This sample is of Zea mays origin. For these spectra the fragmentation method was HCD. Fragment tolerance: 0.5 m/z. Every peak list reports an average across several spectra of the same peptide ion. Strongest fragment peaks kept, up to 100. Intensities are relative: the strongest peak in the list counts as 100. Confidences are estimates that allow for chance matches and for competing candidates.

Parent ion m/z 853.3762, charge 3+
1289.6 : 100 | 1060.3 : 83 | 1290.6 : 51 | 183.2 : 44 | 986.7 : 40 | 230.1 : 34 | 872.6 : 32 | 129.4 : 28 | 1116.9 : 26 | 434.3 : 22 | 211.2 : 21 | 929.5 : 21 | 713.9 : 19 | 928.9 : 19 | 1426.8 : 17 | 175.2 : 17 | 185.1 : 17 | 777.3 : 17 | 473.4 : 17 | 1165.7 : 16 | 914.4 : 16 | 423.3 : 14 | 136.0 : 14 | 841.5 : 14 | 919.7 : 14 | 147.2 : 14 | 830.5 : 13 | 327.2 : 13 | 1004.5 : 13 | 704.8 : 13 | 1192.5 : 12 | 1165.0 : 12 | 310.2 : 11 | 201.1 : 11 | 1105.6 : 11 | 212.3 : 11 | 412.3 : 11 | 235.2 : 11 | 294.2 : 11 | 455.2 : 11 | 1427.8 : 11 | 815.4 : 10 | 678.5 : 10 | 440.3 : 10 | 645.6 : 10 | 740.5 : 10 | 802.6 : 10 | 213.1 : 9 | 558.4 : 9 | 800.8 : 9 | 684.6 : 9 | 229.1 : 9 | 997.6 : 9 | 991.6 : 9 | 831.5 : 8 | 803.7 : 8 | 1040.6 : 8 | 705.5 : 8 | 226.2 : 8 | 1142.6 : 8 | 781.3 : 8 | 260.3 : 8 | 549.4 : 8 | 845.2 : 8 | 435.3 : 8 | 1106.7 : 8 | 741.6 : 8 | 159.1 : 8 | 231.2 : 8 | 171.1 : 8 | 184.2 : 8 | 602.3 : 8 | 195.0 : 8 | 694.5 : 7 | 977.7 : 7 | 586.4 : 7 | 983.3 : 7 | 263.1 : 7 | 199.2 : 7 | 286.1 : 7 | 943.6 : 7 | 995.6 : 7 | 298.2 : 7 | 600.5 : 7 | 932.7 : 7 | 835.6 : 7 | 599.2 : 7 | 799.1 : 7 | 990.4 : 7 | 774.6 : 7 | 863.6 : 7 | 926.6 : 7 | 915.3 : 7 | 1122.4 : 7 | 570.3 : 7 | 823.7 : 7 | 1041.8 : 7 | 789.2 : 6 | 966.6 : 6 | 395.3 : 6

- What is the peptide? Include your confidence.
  {"DNPLFDISTEHPSTYYEDMQR": "secure"}

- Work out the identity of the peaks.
  imm Y (136.0), y1 (175.2), b2 (230.1), b3-17 (310.2), b3 (327.2), a4 (412.3), y3 (434.3), y3 13C (435.3), b4 (440.3), y4 (549.4), b5-17 (570.3), y10^2 (645.6), y5 (678.5), y11^2 (713.9), b7 or y20^3 (815.4), y6 (841.5), y14-18^2 (863.6), y14^2 (872.6), y15^2 (928.9), y16^2 (986.7), y7 (1004.5), y17^2 (1060.3), y8 (1105.6), y8 13C (1106.7), y19^2 (1165.0), y9 (1192.5), y10 (1289.6), y10 13C (1290.6), y11 (1426.8), y11 13C (1427.8)